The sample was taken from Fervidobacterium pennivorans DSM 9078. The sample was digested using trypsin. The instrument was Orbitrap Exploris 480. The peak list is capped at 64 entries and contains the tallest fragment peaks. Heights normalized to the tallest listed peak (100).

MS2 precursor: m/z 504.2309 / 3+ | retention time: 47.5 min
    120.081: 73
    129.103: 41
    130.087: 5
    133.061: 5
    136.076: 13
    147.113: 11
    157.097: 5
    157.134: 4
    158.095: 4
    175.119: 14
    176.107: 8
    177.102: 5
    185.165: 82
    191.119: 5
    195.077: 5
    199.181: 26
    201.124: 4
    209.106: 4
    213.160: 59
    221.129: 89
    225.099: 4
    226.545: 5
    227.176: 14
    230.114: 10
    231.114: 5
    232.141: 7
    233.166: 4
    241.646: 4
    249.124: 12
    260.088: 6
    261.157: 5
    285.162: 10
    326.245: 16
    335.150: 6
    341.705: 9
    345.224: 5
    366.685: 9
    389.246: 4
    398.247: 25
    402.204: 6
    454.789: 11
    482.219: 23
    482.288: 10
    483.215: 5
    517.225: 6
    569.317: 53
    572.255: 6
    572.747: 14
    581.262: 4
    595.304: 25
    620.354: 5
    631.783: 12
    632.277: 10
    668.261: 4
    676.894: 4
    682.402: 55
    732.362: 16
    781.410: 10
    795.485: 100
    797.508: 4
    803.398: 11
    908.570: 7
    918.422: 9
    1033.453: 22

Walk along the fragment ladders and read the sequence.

The neutral mass calculated from the precursor m/z 504.2309 and charge 3+ is 1509.671 Da.

y ladder as read from the C-terminus, with water plus a proton (19.018) as the base:
y1 175.119: +156.101 = R
y2 335.150: +160.031 = C(+57.02)
y3 482.219: +147.069 = F
y4 595.304: +113.085 = L/I
y5 732.362: +137.058 = H
y6 803.398: +71.036 = A
y7 918.422: +115.024 = D
y8 1033.453: +115.031 = D
Spacing between the final y ion and MH+: 477.23 = a gap (residues unknown)

From these steps alone: [gap 477.23]DDAHLFC[+57.0215]R. L = Leu or Ile.

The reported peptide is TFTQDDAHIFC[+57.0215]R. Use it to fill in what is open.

- TFTQ: calculated 477.222, observed 477.23
Whole peptide: calculated 1509.667 Da, measured 1509.671.

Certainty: almost certain, 99%
Peaks accounted for: 221.129 = a2 | 120.081 = immonium F | 595.304 = y4 | 482.219 = y3 | 1033.453 = y8 | 732.362 = y5 | 572.747 = y9-NH3^2 | 175.119 = y1 | 631.783 = y10^2 | 249.124 = b2 | 803.398 = y6 | 366.685 = y5^2 | 918.422 = y7 | 572.255 = y9-H2O^2 | 335.150 = y2 | 517.225 = y8^2 | 402.204 = y6^2 | 231.114 = b2-H2O | 158.095 = y1-NH3 | 581.262 = y9^2